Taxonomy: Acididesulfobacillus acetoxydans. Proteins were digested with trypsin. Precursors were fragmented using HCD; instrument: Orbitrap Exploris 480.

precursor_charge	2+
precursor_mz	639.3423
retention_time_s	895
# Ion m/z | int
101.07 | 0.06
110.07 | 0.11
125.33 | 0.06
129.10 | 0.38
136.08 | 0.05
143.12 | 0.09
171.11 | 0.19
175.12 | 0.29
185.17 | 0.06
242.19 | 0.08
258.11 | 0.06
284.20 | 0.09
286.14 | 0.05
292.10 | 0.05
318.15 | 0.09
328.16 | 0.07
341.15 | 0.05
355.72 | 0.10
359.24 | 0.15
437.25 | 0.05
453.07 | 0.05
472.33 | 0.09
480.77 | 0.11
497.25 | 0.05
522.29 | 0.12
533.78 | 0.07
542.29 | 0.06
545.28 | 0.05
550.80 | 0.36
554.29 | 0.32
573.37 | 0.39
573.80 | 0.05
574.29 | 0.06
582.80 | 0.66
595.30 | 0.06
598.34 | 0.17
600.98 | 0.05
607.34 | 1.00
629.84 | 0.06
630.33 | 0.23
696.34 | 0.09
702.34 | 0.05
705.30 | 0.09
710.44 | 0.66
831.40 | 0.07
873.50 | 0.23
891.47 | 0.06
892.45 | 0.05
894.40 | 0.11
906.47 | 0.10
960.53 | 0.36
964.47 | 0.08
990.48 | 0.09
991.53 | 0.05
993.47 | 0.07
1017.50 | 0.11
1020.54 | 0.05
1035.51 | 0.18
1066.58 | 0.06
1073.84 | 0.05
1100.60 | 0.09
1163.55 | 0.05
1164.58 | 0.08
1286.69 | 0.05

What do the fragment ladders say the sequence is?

Precursor (2+) at m/z 639.3423: neutral mass 1276.670 Da.

In the y series, reading runs from the C-terminus and begins at water plus a proton (19.018):
y1 175.12: +156.10 = R
y3 359.24: +184.12 = perhaps A + L/I (order unknown)
y4 472.33: +113.09 = L/I
y5 573.37: +101.04 = T
y6 710.44: +137.07 = H
y7 873.50: +163.06 = Y
y8 960.53: +87.03 = S
y10 1164.58: +204.05 = perhaps C + T, or G + M(+15.99) (order unknown)
Last y -> MH+ (whole peptide): 113.10 = L/I

b ions read from the N-terminal end; the starting point is a proton (1.007):
b2 171.11: +170.10 = perhaps A + V, or G + L/I (order unknown)
b3 318.15: +147.04 = M(+15.99)
b(n) 705.30: +387.15 = an open gap
b(n) 990.48: +285.18 = an open gap
Spacing between the final b ion and MH+ minus water: 269.19 = perhaps L/I + R (order unknown)

Between the cleavages of b 171.11 and y 1164.58, by the precursor mass: 57.01 = G
Between the cleavages of b 990.48 and y 359.24, by the precursor mass: 71.04 = A
Between the cleavages of b 990.48 and y 175.12, by the precursor mass: 113.08 = L/I

Answer: the peptide is IGM[Oxidation]SYHTLAIR, with calculated mass 1276.660 Da. The steps do not tell L from I, so the letters chosen there are not shown by the ladders.

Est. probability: 99%
Peak assignments: [(607.34, "p-CH4SO++"), (582.80, "y10++"), (710.44, "y6"), (573.37, "y5"), (960.53, "y8"), (550.80, "y10-CH4SO++"), (554.29, "y9++"), (175.12, "y1"), (630.33, "p-H2O++"), (873.50, "y7"), (171.11, "b2"), (359.24, "y3"), (522.29, "y9-CH4SO++"), (110.07, "imm. H"), (480.77, "y8++"), (355.72, "y6++"), (143.12, "a2"), (705.30, "b6"), (318.15, "b3"), (1100.60, "y10-CH4SO"), (990.48, "b9"), (472.33, "y4"), (1164.58, "y10"), (574.29, "y10-NH3++"), (573.80, "y10-H2O++"), (136.08, "imm. Y"), (437.25, "y7++"), (545.28, "y9-H2O++"), (292.10, "internal GM[Oxidation]S")]